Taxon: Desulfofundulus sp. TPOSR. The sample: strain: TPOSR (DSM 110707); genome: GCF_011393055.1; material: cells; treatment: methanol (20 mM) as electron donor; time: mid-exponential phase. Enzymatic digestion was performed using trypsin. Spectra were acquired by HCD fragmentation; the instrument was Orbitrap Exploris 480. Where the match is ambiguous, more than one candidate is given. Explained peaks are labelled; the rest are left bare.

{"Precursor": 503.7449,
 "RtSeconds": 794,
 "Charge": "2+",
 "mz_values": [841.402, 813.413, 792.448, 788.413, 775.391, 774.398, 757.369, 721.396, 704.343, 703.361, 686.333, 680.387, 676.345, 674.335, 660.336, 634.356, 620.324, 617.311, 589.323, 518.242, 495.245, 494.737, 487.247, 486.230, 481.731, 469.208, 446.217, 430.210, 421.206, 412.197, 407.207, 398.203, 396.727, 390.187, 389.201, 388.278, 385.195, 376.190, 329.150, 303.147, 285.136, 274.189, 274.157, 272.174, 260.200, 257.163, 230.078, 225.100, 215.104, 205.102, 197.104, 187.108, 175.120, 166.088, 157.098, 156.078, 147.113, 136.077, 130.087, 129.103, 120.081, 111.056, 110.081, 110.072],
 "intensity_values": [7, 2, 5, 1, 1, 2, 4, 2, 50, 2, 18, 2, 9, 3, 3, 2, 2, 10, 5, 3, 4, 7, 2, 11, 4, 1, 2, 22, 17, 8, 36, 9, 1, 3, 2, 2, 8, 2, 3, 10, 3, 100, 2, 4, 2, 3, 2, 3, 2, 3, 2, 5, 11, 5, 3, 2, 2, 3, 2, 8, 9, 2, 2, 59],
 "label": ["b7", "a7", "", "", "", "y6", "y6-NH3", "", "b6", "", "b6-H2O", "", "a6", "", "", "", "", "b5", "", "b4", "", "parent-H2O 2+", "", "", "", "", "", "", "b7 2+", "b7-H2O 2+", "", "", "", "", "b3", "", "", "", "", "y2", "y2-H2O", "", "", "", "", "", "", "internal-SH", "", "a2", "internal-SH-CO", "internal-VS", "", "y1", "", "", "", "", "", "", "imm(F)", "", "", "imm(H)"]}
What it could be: {"TMREVSHF": "99%"}
Modifications: none
Molecular formula: C43H67N13O13S
Calculated mass: 1005.4702 Da
Matched intensity: 45%
Backbone bonds with an ion: 6 of 7
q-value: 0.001
Order not shown by the fragments: T1-M2